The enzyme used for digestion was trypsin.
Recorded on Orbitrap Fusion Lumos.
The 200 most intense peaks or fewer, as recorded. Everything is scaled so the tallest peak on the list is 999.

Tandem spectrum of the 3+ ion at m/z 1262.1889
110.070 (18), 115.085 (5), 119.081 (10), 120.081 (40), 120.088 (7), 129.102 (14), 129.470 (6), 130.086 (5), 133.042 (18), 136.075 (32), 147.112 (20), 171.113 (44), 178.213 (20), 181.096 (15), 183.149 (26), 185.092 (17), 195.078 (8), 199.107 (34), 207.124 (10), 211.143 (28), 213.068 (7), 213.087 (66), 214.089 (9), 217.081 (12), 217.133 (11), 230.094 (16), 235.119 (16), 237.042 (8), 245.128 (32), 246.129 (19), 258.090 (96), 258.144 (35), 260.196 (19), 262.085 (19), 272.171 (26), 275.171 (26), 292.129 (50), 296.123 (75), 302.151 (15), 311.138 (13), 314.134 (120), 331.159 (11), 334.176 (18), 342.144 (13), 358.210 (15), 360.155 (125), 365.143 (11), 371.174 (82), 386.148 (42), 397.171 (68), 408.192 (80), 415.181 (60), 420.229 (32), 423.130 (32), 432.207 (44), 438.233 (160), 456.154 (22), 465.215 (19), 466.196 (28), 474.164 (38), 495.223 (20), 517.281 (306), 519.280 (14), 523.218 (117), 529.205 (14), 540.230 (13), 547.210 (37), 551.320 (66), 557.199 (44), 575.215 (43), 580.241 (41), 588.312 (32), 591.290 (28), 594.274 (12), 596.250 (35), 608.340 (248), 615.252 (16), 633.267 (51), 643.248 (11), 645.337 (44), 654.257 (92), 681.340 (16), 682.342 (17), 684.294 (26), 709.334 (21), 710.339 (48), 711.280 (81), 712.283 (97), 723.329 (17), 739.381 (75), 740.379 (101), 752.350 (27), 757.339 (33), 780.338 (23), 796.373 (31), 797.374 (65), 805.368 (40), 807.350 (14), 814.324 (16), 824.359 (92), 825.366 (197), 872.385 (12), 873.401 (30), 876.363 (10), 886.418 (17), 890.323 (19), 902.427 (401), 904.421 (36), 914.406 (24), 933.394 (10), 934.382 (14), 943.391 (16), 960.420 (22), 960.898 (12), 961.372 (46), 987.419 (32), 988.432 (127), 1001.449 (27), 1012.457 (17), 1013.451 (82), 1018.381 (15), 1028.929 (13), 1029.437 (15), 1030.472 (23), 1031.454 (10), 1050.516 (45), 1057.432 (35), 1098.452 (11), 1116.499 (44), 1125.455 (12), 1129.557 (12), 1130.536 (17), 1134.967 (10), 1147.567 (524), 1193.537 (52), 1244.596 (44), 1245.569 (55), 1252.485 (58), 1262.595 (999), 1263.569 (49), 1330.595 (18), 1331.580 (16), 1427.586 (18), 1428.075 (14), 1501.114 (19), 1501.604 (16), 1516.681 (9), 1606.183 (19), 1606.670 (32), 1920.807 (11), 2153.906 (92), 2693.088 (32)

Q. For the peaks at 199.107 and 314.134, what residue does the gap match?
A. Gap 115.027: aspartate (D), residue mass 115.027.

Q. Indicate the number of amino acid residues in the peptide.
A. Peptide length = 31 residues.

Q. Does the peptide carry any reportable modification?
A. Yes, as follows: carbamidomethylation on C5, carbamidomethylation on C9, carbamidomethylation on C18, carbamidomethylation on C25 and carbamidomethylation on C29.

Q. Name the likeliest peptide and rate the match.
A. TPDTC[Carbamidomethyl]PLFC[Carbamidomethyl]DFYNPHGGC[Carbamidomethyl]EWHYQPC[Carbamidomethyl]GAPC[Carbamidomethyl]LK [very high]

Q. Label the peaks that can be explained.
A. Imm-H 110.070 | Imm-F 120.081 | y1-H2O 129.102 | y1-NH3 130.086 | Imm-C(cam) 133.042 | Imm-Y 136.075 | y1 147.112 | a2 171.113 | b2-H2O 181.096 | b2 199.107 | y2 260.196 | b3-H2O 296.123 | b3 314.134 | int(PLF) 358.210 | int(C[Carbamidomethyl]PL) 371.174 | int(QPC[Carbamidomethyl]) 386.148 | b4-H2O 397.171 | b4 415.181 | y3 420.229 | int(FC[Carbamidomethyl]D) 423.130 | int(PDTC[Carbamidomethyl]) 474.164 | y4 517.281 | b5-H2O 557.199 | b5 575.215 | y5 588.312 | int(PLFC[Carbamidomethyl]D) 633.267 | y6 645.337 | b6-H2O 654.257 | int(PLFC[Carbamidomethyl]DF) 780.338 | y7 805.368 | y8 902.427 | b8-H2O 914.406 | b15++ 933.394 | y9-NH3 1013.451 | y17++ 1028.929 | y17++ isotope 1029.437 | y9 1030.472 | y19-H2O++ 1125.455 | y10 1193.537 | y11 1330.595 | y12 1516.681 | y18 2153.906 | y22 2693.088

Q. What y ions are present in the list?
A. y1, y2, y3, y4, y5, y6, y7, y8, y9, y10, y11, y12, y17, y18 and y22.